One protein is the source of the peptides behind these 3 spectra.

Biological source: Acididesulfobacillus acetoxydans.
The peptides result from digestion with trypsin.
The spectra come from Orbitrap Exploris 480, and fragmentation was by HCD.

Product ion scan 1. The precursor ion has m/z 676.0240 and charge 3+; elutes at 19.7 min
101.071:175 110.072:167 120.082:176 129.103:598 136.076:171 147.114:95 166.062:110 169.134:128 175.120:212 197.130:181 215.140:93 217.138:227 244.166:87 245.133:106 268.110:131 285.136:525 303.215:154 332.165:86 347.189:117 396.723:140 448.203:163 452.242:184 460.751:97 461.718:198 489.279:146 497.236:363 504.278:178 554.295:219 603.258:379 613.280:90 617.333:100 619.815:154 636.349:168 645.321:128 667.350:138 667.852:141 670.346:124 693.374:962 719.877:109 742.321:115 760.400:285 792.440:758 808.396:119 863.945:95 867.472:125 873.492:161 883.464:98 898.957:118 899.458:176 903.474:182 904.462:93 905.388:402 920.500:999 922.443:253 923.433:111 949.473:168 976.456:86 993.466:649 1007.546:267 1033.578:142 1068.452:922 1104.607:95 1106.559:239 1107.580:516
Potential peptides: {"KTAATDGYNAIQVGFGEKR": "99%"}
Peaks accounted for: 175.120 y1; 303.215 y2; 489.279 y4; 636.349 y5; 693.374 y6; 347.189 y6^2; 792.440 y7; 396.723 y7^2; 920.500 y8; 460.751 y8^2; 1033.578 y9; 1104.607 y10; 719.877 y13^2; 898.957 y17^2; 949.473 y18^2; 645.321 b7; 808.396 b8; 922.443 b9; 461.718 b9^2; 993.466 b10; 497.236 b10^2; 1106.559 b11; 667.350 b13^2; 903.474 y8-17; 452.242 y8-17^2; 976.456 b10-17; 670.346 precursor-17^3; 101.071 immonium Q; 120.082 immonium F; 136.076 immonium Y; 667.852 b13^2 isotope; 899.458 y17^2 isotope
Likely interfering peptide: FHYYEGYSMR [z=2] - 285.136 b2; 448.203 b3; 613.280 y5; 742.321 y6; 905.388 y7; 1068.452 y8

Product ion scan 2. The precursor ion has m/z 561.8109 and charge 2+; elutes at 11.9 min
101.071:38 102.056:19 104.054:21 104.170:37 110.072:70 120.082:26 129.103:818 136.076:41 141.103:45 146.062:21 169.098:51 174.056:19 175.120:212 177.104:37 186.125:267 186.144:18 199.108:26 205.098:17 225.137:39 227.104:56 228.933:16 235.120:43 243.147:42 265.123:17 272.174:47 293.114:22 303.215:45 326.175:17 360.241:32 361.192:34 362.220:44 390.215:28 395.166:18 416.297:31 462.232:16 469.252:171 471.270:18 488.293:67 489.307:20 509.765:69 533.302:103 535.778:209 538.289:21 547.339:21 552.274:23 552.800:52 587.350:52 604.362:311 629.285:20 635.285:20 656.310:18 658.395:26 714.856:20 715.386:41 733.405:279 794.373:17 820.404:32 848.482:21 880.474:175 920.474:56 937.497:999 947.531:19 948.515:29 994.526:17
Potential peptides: {"GKGFEGMIKR": "99%"}
Peaks accounted for: 175.120 y1; 303.215 y2; 416.297 y3; 547.339 y4; 604.362 y5; 733.405 y6; 880.474 y7; 937.497 y8; 469.252 y8^2; 533.302 y9^2; 186.125 b2; 243.147 b3; 390.215 b4; 820.404 b8; 920.474 y8-17; 169.098 b2-17; 225.137 b3-18; 362.220 a4; 552.800 precursor-18^2; 177.104 int GF-28; 205.098 int GF; 102.056 immonium E; 104.054 immonium M; 120.082 immonium F

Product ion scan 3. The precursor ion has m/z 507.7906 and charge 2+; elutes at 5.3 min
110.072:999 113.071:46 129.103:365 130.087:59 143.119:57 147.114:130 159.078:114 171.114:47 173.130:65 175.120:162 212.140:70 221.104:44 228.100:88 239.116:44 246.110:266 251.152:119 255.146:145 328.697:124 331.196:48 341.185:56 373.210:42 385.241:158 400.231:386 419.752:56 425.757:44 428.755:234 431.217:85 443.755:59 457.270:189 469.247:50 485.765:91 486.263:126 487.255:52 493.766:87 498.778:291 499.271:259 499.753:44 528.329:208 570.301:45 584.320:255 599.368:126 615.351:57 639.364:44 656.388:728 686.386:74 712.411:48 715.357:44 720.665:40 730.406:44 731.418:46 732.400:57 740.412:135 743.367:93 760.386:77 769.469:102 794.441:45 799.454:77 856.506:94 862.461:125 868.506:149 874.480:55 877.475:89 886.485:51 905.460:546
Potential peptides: {"TGSLGAKGPAR": "99%"}
Peaks accounted for: 175.120 y1; 400.231 y4; 528.329 y5; 599.368 y6; 656.388 y7; 328.697 y7^2; 769.469 y8; 385.241 y8^2; 856.506 y9; 428.755 y9^2; 457.270 y10^2; 159.078 b2; 246.110 b3; 487.255 b6; 615.351 b7; 639.364 y7-17; 419.752 y9-18^2; 228.100 b3-18; 341.185 b4-18; 469.247 b6-18; 498.778 precursor-18^2; 499.271 precursor-17^2; 143.119 int LG-28; 171.114 int LG

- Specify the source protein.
  Large ribosomal subunit protein uL3 (rplC, A0A8S0WWA4).

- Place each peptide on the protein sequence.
  KTAATDGYNAIQVGFGEKR (39-57), GKGFEGMIKR (118-127), TGSLGAKGPAR (145-155).

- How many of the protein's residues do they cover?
  40 out of 214 residues (19%).